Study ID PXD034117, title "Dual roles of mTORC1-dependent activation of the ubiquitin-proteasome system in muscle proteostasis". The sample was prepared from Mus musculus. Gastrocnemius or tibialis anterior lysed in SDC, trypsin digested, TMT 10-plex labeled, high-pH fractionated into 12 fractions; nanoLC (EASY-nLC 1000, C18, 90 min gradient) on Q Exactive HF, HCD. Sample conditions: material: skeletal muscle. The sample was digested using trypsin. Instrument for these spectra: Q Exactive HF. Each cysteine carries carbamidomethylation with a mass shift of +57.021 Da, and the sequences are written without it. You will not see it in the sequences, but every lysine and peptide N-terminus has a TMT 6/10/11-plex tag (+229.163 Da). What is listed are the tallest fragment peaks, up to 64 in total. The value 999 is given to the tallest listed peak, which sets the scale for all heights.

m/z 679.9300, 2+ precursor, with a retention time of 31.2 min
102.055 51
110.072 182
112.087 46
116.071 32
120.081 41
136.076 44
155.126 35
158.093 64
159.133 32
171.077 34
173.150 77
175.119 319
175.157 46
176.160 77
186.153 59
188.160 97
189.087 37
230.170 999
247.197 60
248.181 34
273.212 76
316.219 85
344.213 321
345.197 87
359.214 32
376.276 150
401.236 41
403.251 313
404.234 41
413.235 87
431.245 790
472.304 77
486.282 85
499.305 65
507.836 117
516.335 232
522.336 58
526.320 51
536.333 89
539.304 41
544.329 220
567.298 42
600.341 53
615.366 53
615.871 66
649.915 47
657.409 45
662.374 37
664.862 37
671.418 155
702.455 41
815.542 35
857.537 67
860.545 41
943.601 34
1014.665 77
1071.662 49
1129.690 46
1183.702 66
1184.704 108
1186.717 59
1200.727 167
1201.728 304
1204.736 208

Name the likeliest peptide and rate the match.
DKIQQLR
Confidence: 98%

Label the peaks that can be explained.
112.09	R-NH3 immonium
158.09	y1-NH3+
175.12	y1+
230.17	cleaved tag
345.20	b1+
472.30	b4++
507.84	y6++
536.33	b5++
657.41	y5+
671.42	prec-NH3++
702.46	b2+
815.54	b3+
943.60	b4+
1014.67	y6+
1071.66	b5+